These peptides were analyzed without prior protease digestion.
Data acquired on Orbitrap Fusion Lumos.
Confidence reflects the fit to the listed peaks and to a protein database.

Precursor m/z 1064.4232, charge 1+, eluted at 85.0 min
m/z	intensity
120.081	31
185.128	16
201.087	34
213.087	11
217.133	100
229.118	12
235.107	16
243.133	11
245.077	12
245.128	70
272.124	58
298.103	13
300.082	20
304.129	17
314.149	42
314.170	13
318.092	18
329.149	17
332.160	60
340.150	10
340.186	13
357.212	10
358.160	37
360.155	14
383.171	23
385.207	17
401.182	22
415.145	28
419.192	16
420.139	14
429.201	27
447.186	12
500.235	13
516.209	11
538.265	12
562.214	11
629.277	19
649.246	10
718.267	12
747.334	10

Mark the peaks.
329.149: y2 | 747.334: y6 | 318.092: b3 | 415.145: b4 | 562.214: b5 | 649.246: b6 | 718.267: b7-18 | 120.081: immonium F

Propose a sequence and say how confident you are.
DSDPFSSFY [almost certain, 99%]

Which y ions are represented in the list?
y2 and y6.

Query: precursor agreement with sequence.
The calculated m/z is 1064.4207, so the error is +2.3 ppm.